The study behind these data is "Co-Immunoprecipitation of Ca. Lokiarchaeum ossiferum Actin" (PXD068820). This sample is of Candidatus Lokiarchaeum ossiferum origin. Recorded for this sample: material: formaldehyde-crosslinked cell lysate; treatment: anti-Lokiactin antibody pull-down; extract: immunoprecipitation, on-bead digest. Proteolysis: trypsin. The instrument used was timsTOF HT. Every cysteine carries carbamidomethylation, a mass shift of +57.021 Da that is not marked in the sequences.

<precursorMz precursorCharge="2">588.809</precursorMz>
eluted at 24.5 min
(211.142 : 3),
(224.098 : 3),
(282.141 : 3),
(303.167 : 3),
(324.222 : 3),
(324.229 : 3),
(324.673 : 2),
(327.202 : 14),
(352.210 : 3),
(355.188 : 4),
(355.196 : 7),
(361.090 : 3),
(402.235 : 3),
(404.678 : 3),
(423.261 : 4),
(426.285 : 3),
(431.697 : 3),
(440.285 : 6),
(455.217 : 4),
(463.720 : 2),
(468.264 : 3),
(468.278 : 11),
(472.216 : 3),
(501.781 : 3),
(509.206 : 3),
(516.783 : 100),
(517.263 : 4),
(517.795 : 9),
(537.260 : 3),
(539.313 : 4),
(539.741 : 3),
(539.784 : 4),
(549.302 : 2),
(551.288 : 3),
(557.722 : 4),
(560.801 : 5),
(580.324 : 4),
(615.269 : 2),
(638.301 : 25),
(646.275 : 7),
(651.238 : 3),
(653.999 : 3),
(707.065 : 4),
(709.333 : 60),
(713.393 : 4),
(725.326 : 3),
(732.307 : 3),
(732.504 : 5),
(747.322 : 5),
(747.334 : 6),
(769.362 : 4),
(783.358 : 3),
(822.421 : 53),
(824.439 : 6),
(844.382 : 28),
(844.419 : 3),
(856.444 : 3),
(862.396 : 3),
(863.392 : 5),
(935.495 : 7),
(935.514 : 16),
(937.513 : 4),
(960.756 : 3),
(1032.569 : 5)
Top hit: GSPIIATESSSK (0.99)
Modified residues: none
Formula: C49H85N13O20
Calculated monoisotopic mass: 1175.6034 Da
Matched intensity: 62%
Backbone bonds with an ion: 7 of 11
Protein match: Phosphoglucomutase/phosphomannomutase (NEF87_004030, A0ABY6HW59)
Protein positions: 282-293
Taxon: Candidatus Lokiarchaeum
Precursor neutral mass: 1175.603 Da
Residues whose order the peaks leave open: G1-S2, E8-S9, S10-K12
Matched peaks: 537.26 is y5, 638.30 is y6, 709.33 is y7, 822.42 is y8, 935.51 is y9, 468.26 is y9++, 1032.57 is y10, 516.78 is y10++, 355.20 is b4, 468.28 is b5, 539.31 is b6, 856.44 is b9, 303.17 is y3-H2O, 551.29 is y11-H2O++, 327.20 is a4, 440.29 is a5, 324.23 is internal PII